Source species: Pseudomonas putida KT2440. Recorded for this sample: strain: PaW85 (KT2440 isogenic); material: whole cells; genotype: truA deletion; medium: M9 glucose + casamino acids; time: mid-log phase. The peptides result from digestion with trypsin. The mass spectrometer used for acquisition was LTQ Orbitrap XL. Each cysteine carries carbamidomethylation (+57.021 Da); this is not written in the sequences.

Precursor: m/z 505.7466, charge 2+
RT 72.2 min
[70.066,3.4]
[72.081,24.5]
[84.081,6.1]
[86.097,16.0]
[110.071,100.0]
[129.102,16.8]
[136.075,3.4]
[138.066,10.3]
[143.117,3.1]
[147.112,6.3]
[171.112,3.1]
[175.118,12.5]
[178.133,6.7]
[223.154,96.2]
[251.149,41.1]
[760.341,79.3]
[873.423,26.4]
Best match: HIGMYAYR
Estimated confidence: strong, 90%
Modified residues: none
Calculated monoisotopic mass: 1009.4804 Da
Matched intensity: 84%
Backbone bonds with an ion: 3 of 7
Measured neutral mass: 1009.479 Da
Stretches of unproven order: G3-Y7
Fragment assignments: 86.097 = L/I immonium | 110.071 = H immonium | 136.075 = Y immonium | 143.117 = internal-IG-CO | 171.112 = internal-IG | 175.118 = y1 | 223.154 = a2 | 251.149 = b2 | 760.341 = y6 | 873.423 = y7